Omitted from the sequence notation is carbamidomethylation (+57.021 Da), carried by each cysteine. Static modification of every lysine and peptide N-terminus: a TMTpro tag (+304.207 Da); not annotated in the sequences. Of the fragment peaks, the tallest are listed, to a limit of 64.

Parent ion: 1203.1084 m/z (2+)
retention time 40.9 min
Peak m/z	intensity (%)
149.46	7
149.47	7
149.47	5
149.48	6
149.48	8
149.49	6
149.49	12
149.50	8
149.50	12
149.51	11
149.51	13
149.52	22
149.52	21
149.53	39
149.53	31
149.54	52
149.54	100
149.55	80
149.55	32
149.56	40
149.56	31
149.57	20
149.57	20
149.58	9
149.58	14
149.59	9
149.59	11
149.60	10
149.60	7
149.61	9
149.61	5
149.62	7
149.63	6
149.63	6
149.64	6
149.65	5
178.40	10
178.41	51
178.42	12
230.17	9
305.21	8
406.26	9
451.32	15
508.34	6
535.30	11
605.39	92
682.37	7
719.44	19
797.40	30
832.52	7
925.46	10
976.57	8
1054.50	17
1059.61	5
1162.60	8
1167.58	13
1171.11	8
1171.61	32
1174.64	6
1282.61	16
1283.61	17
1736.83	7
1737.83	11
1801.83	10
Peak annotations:
- y1, 451.32
- y2, 508.34
- y3, 605.39
- y4, 719.44
- y5, 832.52
- y7, 976.57
- b1, 406.26
- b2, 535.30
- b3, 682.37
- b4, 797.40
- b5, 925.46
- b6, 1054.50
- b7, 1167.58
- b8, 1282.61
- y8-CH4SO, 1059.61
- y9-CH4SO, 1174.64
- b13-CH4SO, 1736.83
- precursor-CH4SO++, 1171.11
- whole tag, 305.21
- b8 M+1, 1283.61
- b13-CH4SO M+1, 1737.83
Top candidate: TEFDQEIDM[Oxidation]GSLNPGK, 0.99
PTMs: oxidation on M9; Calculated mass: 2404.2077 Da; Mass error: -2.3 ppm; Matched intensity: 28%; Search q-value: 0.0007; Taxon: Homo sapiens

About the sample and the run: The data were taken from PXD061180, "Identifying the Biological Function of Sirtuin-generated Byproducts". Organism: Homo sapiens. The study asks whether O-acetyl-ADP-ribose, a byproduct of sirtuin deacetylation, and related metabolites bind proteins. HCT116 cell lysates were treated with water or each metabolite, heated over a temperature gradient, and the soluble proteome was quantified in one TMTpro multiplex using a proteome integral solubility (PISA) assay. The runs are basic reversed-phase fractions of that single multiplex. Sample conditions: strain: HCT116; material: cell lysate; extract: soluble fraction after 48-58 °C heat gradient; multiplexed treatments: water control, O-acetyl-ADP-ribose, ADP-ribose, nicotinamide, NAD, AMP (1 mM each). enzyme=trypsin. Mass spectrometer Orbitrap Fusion Lumos, fragmentation HCD.